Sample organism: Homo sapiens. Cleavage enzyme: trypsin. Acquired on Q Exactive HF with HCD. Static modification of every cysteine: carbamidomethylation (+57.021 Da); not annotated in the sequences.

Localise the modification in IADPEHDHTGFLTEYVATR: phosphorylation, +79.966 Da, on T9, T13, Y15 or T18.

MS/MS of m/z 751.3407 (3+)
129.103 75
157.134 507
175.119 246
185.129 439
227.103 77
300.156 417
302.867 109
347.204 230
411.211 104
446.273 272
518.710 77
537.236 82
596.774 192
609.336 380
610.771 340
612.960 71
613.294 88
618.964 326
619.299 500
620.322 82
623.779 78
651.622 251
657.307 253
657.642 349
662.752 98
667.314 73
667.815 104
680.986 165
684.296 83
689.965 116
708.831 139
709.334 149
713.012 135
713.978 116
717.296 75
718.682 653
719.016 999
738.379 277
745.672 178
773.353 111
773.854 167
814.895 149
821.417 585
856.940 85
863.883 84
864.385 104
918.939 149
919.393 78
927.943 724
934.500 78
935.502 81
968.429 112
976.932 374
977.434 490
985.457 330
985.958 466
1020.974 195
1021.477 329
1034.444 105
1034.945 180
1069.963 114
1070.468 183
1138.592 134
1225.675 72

The residue carrying it is T13: IADPEHDHTGFLT(ph)EYVATR. Ion(s) y5 at 609.336 and y6 at 738.379: match for T13, no match for Y15. Checked against b10^2 at 537.236, b11^2 at 610.771 and b12^2 at 667.314: T13 fits, no fit for T9. Evidence: y4 at 446.273, y5 at 609.336 and y6 at 738.379. Fits T13. Does not fit T18.

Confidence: high
Peak identities:
157.134,a2
175.119,y1
185.129,b2
227.103,int. PE
300.156,b3
347.204,y3
411.211,y7-H3PO4^2
446.273,y4
537.236,b10^2
609.336,y5
610.771,b11^2
620.322,y11-H3PO4^2
651.622,y16^3
667.314,b12^2
667.815,b12^2 13C
689.965,y17^3
708.831,b13-H3PO4^2
709.334,b13-H3PO4^2 13C
717.296,int. PEHDHT
718.682,p-H3PO4^3
719.016,p-H3PO4^3 13C
738.379,y6
745.672,p-NH3^3
773.353,b14-H3PO4^2
773.854,b14-H3PO4^2 13C
814.895,y14-H3PO4^2
821.417,y7-H3PO4
863.883,y14^2
864.385,y14^2 13C
919.393,y7
927.943,y16-H3PO4^2
934.500,y8-H3PO4
935.502,y8-H3PO4 13C
976.932,y16^2
977.434,y16^2 13C
985.457,y17-H3PO4^2
985.958,y17-H3PO4^2 13C
1020.974,y18-H3PO4^2
1021.477,y18-H3PO4^2 13C
1034.444,y17^2
1034.945,y17^2 13C
1069.963,y18^2
1070.468,y18^2 13C
1138.592,y10-H3PO4